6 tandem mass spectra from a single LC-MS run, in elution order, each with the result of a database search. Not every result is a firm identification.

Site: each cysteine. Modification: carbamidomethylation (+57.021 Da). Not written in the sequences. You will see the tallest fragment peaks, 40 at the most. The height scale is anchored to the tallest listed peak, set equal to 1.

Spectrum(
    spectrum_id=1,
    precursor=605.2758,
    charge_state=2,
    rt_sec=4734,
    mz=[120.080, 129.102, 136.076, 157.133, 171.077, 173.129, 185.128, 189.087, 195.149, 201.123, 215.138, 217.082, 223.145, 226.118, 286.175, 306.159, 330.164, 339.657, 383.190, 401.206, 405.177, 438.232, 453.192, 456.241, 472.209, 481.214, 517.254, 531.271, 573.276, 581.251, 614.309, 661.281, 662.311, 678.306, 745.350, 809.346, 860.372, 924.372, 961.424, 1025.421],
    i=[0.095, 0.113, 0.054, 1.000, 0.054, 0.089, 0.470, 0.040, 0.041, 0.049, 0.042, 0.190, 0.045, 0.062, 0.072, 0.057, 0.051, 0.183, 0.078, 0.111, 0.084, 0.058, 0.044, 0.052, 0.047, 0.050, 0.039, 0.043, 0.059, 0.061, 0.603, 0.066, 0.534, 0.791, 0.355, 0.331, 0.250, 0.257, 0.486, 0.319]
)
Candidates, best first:
1. ALTDMPQM(+15.99)RM: 85%
2. ALTDMPQMRM(+15.99): 15%
Same sequence; the site is what is uncertain.
Formula: C48H84N14O16S3 | Monoisotopic mass: 1208.5352 Da | Mass error: +1.5 ppm | Backbone bonds with an ion: 7 of 9 | Protein match: Fibrinogen alpha chain (FGA, P02671) | Species: Homo sapiens
Fragment ions, taking the likeliest candidate: a2 157.133, b2 185.128, internal-TD-CO 189.087, internal-LT 215.138, internal-TD 217.082, internal-PQ 226.118, b3 286.175, y2 306.159, internal-LTD 330.164, y5²⁺ 339.657, b4-H2O 383.190, b4 401.206, y6²⁺ 405.177, y3 453.192, y4-CH4SO 517.254, prec-CH4SO²⁺ 573.276, y4 581.251, y5-CH4SO 614.309, y5-NH3 661.281, y5 678.306, y6-CH4SO 745.350, y6 809.346, y7-CH4SO 860.372, y7 924.372, y8-CH4SO 961.424, y8 1025.421

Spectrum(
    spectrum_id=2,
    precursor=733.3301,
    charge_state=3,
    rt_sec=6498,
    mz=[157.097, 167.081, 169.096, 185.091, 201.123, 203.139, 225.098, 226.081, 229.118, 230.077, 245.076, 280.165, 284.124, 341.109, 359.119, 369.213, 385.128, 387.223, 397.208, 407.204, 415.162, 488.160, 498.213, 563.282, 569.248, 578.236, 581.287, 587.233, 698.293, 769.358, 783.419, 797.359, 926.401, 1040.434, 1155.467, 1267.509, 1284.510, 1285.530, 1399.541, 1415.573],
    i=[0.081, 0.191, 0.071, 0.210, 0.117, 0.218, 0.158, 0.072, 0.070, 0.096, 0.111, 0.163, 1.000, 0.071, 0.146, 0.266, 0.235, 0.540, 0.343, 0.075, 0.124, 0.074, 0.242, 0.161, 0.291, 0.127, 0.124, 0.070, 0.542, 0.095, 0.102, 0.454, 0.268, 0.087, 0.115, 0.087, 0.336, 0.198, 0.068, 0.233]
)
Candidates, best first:
1. SHCIAEVENDEMPADLPSLA: 99%
Formula: C91H144N24O35S2 | Monoisotopic mass: 2196.9667 Da | Mass error: +0.8 ppm | Backbone bonds with an ion: 13 of 19 | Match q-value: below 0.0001 | Protein match: Albumin (ALB, P02768) | Species: Homo sapiens
Fragment ions: internal-PS-CO 157.097, internal-PS-H2O 167.081, internal-PA 169.096, internal-PS 185.091, internal-SL 201.123, y2 203.139, b2 225.098, internal-EV 229.118, internal-ND 230.077, internal-DE 245.076, internal-PAD 284.124, internal-END-H2O 341.109, internal-END 359.119, y4-H2O 369.213, b3 385.128, y4 387.223, internal-PADL 397.208, internal-MPAD 415.162, internal-ENDE 488.160, b4 498.213, b5 569.248, b10²⁺ 578.236, b6 698.293, y8 783.419, b7 797.359, b8 926.401, b9 1040.434, b10 1155.467, b11-NH3 1267.509, b11 1284.510, b12 1415.573

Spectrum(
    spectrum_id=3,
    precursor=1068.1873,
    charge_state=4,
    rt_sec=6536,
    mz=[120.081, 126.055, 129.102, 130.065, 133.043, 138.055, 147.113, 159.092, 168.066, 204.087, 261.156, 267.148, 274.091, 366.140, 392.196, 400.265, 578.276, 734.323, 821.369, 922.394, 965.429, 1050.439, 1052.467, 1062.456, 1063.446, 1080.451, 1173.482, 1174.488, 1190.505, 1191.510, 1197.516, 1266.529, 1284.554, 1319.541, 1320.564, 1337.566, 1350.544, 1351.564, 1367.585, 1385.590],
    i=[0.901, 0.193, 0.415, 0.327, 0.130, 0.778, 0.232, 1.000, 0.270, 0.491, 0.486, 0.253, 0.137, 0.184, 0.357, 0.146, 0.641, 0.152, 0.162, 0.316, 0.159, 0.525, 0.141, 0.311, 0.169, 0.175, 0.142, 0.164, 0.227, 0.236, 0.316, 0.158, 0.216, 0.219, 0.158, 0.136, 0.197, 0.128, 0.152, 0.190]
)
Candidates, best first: unknown

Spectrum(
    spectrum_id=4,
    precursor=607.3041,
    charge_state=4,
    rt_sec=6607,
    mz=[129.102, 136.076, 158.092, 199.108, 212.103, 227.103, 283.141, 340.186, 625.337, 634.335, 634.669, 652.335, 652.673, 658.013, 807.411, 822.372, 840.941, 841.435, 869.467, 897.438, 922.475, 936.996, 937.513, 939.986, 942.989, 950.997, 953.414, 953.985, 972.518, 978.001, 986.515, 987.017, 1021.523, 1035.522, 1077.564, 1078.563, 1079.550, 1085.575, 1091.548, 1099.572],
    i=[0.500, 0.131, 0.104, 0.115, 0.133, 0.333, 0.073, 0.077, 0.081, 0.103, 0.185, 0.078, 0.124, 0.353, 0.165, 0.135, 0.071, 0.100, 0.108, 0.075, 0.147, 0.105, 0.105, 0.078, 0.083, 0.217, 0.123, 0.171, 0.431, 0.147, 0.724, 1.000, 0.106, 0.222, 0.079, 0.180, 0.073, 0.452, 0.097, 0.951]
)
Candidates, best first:
1. NAVAHVDDMPNALSALSDLHAHK: 60%
Fragment ions: y1-H2O 129.102, a2 158.092, y7 807.411, b8 822.372, b9 953.414, y10 1078.563

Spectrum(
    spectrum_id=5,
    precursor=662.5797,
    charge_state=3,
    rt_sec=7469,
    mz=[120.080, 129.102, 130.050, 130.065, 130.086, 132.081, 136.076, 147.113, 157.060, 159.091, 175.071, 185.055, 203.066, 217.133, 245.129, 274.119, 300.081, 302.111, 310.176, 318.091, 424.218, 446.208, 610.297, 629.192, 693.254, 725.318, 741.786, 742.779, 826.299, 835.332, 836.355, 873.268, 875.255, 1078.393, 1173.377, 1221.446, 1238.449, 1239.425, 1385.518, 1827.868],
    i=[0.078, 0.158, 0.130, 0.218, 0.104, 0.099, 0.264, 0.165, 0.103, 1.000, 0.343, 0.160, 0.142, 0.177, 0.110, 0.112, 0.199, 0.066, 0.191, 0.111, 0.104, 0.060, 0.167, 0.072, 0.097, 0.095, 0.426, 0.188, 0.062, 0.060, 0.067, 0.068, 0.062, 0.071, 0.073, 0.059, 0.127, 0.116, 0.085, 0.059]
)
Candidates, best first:
1. DSDWPFCSDEDWNYK, carrying a sodium ion in place of a proton (+21.982 Da) at an undetermined site: 90%
Protein match: Fibrinogen alpha chain (FGA, P02671) | Species: Homo sapiens
Fragment ions: F immonium 120.080, y1-H2O 129.102, y1-NH3 130.086, Y immonium 136.076, y1 147.113, W immonium 159.091, a2 175.071, b2-H2O 185.055, b2 203.066, internal-PF-CO 217.133, internal-PF 245.129, internal-DW-CO 274.119, b3-H2O 300.081, internal-DW 302.111, y2 310.176, b3 318.091, y3 424.218, y4 610.297, y10²⁺ 693.254, y5 725.318, y11²⁺ 741.786, y12-NH3²⁺ 826.299, y6-H2O 836.355, y8 1078.393, y9 1238.449, y10 1385.518

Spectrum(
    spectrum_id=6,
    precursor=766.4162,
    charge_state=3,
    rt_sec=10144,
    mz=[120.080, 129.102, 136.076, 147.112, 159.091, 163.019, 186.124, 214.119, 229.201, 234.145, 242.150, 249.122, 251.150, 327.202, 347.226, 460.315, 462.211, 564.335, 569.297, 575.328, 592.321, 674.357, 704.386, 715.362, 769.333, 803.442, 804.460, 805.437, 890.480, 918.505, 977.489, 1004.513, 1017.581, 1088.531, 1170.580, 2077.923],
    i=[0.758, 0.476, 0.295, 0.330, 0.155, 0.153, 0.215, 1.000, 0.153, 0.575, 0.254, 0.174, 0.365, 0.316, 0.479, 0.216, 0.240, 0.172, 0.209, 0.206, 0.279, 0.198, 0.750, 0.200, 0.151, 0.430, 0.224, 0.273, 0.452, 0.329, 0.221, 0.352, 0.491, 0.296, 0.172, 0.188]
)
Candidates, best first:
1. (+43.01)-GLLQNVHLVFENSVEDILSK: 85%
Formula: C102H165N27O33 | Monoisotopic mass: 2296.2063 Da | Mass error: +8.9 ppm | Backbone bonds with an ion: 15 of 19 | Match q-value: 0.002 | Protein match: Thrombospondin-2 (THBS2, P35442) | Species: Homo sapiens
Fragment ions: F immonium 120.080, y1-H2O 129.102, y1 147.112, a2 186.124, b2 214.119, y2 234.145, internal-LQ 242.150, internal-HL 251.150, b3 327.202, y3 347.226, y4 460.315, b5 569.297, y5 575.328, y6 704.386, y7 803.442, b7 805.437, y8 890.480, b8 918.505, y17-NH3²⁺ 977.489, y9 1004.513, b9 1017.581

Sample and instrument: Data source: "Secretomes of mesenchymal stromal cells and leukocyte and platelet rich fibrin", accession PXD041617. The sample is from Homo sapiens. Conditioned media (48 h supplement-free culture or L-PRF), 3 kDa ultrafiltration, BCA assay, 10 µg protein trypsin digested; 0.5 µg peptides on Ultimate 3000 nano-LC with Orbitrap Exploris 480, label-free quantitation. Sample conditions: material: L-PRF conditioned medium; extract: conditioned medium, 3 kDa ultrafiltration. The digesting enzyme was trypsin. Fragmentation mode: HCD.